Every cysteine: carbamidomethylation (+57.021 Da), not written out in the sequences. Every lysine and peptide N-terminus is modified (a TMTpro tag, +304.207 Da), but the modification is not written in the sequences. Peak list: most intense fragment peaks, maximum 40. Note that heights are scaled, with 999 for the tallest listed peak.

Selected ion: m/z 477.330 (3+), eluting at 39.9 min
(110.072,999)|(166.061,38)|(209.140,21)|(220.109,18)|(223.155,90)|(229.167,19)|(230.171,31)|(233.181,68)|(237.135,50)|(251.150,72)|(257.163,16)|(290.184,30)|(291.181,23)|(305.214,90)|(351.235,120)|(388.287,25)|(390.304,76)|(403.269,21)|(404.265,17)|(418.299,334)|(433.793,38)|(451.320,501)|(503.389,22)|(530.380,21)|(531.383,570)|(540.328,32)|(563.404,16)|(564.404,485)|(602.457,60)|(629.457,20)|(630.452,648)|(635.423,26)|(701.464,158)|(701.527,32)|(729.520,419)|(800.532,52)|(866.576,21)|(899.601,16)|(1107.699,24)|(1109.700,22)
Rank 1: ILVVHLK, confident, 99%
PTMs: only the fixed ones | Elemental formula: C56[13C]14H122N12[15N]4O14 | Theoretical neutral mass: 1428.9678 Da | Backbone bonds with an ion: 6 of 6 | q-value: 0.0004 | Protein's organism: Homo sapiens | Order taken from the database: none
Ions assigned:
y1: 451.320
y2: 564.404
y3: 701.464
y3(2+): 351.235
y4: 800.532
y5: 899.601
b1: 418.299
b2: 531.383
b3: 630.452
b4: 729.520
b5: 866.576
b5(2+): 433.793
a1: 390.304
a2: 503.389
a3: 602.457
a4: 701.527
int VH-CO: 209.140
int HL-CO: 223.155
int VH: 237.135
int HL: 251.150
imm H: 110.072
whole tag: 305.214

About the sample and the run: Sample organism: Homo sapiens. Recorded for this sample: material: cells; health: childhood B cell precursor acute lymphoblastic leukemia; extract: soluble protein after heat treatment; fraction: 56. Protease used: trypsin. Mass spectrometer: Q Exactive HF. Fragmentation method: HCD.